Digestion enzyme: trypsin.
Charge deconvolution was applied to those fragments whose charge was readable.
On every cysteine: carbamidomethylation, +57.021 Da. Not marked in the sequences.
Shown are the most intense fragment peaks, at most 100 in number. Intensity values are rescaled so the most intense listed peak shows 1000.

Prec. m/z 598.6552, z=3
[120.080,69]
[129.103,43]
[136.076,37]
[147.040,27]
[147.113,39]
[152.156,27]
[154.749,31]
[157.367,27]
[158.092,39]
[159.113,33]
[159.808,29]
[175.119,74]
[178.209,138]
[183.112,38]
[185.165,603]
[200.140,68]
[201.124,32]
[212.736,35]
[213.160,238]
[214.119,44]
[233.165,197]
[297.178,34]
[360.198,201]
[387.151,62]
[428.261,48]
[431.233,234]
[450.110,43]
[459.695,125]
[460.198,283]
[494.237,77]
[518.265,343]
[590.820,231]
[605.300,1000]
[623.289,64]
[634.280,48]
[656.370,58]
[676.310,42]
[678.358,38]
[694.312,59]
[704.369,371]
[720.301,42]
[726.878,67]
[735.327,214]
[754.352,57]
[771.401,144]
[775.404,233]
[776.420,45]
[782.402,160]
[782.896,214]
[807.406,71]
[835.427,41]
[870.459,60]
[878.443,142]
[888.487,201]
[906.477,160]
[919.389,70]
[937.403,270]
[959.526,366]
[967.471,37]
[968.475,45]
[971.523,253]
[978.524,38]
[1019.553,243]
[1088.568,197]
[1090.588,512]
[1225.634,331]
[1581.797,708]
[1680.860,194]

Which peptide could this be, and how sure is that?
LVEAGVHEALAVSSAGGAR [99%]

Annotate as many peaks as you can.
605.300,y(7)
1581.797,y(17)
185.165,a(2)
1090.588,b(11)
704.369,y(8)
959.526,y(11)
518.265,y(6)
1225.634,y(13)
1019.553,b(10)
213.160,b(2)
431.233,y(5)
775.404,y(9)
782.896,y(17)-NH3++
888.487,y(10)
360.198,y(4)
1088.568,y(12)
1680.860,y(18)
782.402,y(17)-H2O++
906.477,b(9)
175.119,y(1)
726.878,y(16)++
835.427,b(8)
158.092,y(1)-NH3

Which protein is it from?
Rapamycin-insensitive companion of mTOR (LOC113494981, A0A7E5VM20, Trichoplusia ni), residues 992 to 1010.

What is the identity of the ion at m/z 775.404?
At m/z 775.404: y(9), corresponding to the last 9 residues (AVSSAGGAR), charge 1+.

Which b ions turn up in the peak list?
b2, b8, b9, b10 and b11.